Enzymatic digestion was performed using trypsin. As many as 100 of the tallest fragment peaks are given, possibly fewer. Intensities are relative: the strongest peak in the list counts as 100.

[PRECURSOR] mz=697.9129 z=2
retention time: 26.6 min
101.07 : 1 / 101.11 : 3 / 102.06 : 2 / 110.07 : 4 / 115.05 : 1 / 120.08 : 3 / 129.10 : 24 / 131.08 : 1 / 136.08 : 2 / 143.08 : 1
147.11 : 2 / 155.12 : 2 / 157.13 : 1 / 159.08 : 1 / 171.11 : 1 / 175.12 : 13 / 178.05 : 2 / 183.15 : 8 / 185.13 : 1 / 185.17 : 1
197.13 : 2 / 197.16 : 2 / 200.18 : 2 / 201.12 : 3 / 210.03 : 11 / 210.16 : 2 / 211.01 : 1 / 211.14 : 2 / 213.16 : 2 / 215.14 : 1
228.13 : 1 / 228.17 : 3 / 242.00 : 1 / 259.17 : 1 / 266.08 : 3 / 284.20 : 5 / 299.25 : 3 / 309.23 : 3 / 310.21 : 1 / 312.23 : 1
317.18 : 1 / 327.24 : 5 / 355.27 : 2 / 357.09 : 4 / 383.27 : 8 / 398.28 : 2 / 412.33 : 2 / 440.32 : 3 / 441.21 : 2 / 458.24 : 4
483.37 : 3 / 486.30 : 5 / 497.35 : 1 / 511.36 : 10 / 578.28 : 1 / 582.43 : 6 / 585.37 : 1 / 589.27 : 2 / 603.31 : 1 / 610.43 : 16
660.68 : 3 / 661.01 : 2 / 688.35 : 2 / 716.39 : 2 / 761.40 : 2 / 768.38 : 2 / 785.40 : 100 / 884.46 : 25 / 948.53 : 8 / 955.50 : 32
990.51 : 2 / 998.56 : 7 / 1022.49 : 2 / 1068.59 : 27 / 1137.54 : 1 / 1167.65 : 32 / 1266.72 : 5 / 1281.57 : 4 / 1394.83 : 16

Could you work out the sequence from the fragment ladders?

A neutral mass of 1393.811 Da follows from the precursor at m/z 697.9129 with charge 2+.

Reading from the C-terminal end, the y series starts at water plus a proton (19.018):
y1 175.12: +156.10 = R
y ion 458.24: +283.12 = a gap that fits P + W (order open)
y ion 589.27: +131.03 = M
y ion 688.35: +99.08 = V
y ion 785.40: +97.05 = P
y ion 884.46: +99.06 = V
y ion 955.50: +71.04 = A
y ion 1068.59: +113.09 = L/I
y ion 1167.65: +99.06 = V
y ion 1266.72: +99.07 = V
Subtract the last y ion from the whole peptide (MH+): 128.10 = K

b ions in order from the N-terminus, measured from a proton (1.007):
b2 228.17: +227.16 = a gap that fits K + V (order open)
b3 327.24: +99.07 = V
b4 440.32: +113.08 = L/I
b5 511.36: +71.04 = A
b6 610.43: +99.07 = V

Combined: KVVLAVPVM<283.12>R. These steps give only the mass of each gap. Leu and Ile weigh the same, so both are written L.

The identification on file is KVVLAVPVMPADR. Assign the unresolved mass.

- PAD: calculated 283.117, observed 283.12
Whole peptide: calculated 1393.812 Da, measured 1393.811.

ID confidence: near certain, 99%
Fragment annotation:
a(1) 101.11
int. LA-CO 157.13
int. AV 171.11
y(1) 175.12
int. LA 185.13
int. VL-CO 185.17
int. VP 197.13
a(2) 200.18
b(2)-H2O 210.16
b(2)-NH3 211.14
int. VL 213.16
b(2) 228.17
int. VLA 284.20
a(3) 299.25
b(3)-H2O 309.23
b(3)-NH3 310.21
int. VVL 312.23
b(3) 327.24
int. VVLA 383.27
b(4) 440.32
y(4)-NH3 441.21
y(4) 458.24
a(5) 483.37
b(5) 511.36
a(6) 582.43
y(5) 589.27
b(6) 610.43
y(6) 688.35
y(7)-NH3 768.38
y(7) 785.40
y(8) 884.46
y(9) 955.50
y(10) 1068.59
y(11) 1167.65
y(12) 1266.72